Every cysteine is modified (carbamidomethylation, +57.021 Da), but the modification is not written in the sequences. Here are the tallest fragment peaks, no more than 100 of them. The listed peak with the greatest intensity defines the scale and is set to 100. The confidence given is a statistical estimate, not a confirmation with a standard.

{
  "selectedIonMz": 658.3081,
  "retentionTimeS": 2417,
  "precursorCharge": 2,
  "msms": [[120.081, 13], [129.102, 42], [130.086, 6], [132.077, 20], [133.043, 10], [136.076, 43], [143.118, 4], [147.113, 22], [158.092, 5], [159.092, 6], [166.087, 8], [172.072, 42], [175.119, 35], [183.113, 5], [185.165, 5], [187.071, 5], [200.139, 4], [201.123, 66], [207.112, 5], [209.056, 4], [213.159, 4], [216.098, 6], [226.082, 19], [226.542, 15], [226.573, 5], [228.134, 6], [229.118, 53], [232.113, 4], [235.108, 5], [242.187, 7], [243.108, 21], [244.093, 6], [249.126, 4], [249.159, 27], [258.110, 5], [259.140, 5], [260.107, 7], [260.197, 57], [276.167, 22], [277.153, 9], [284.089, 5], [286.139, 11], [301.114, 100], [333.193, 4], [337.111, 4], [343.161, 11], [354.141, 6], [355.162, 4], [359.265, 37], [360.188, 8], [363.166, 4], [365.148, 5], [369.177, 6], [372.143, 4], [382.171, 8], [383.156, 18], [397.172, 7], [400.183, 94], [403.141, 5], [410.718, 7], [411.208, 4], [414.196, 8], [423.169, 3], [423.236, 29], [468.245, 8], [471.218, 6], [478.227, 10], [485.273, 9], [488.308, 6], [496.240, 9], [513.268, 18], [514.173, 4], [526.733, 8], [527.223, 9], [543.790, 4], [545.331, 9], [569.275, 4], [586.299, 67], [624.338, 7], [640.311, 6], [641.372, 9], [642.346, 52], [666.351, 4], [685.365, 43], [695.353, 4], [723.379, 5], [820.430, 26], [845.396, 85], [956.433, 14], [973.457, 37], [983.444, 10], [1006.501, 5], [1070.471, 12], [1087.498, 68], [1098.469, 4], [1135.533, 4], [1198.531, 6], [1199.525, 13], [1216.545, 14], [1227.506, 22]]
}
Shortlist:
- VENQCVYFTR (confidence 99%)
Modifications: only the fixed ones
Calculated monoisotopic mass: 1314.6027 Da
Share of listed intensity explained: 46%
Bond coverage: 9 of 9
Protein match: Archease protein family (DUF101/UPF0211) (Ferpe_0998, H9UC64)
Neutral mass: 1314.602 Da
Order not fixed by the main ion series: none
Ion assignments: 120.08 -> imm(F) | 133.04 -> imm(C(cam)) | 136.08 -> imm(Y) | 158.09 -> y1-NH3 | 175.12 -> y1 | 201.12 -> a2 | 216.10 -> EN-CO internal | 226.08 -> EN-H2O internal | 229.12 -> b2 | 232.11 -> CV-CO internal | 243.11 -> NQ internal | 244.09 -> EN internal | 259.14 -> y2-NH3 | 260.11 -> CV internal | 276.17 -> y2 | 343.16 -> b3 | 403.14 -> NQC internal | 414.20 -> y6-H2O++ | 423.17 -> CVY internal | 423.24 -> y3 | 471.22 -> b4 | 478.23 -> y7-H2O++ | 569.28 -> y4-NH3 | 586.30 -> y4 | 685.37 -> y5 | 845.40 -> y6 | 956.43 -> y7-NH3 | 973.46 -> y7 | 1070.47 -> y8-NH3 | 1087.50 -> y8 | 1198.53 -> y9-H2O | 1199.53 -> y9-NH3 | 1216.55 -> y9

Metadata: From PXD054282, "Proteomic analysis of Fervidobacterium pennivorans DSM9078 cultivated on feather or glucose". The sample was sourced from Fervidobacterium pennivorans DSM 9078. The sample: strain: DSM 9078; genome: CP003260. The protease here was trypsin. These spectra were measured on Orbitrap Exploris 480.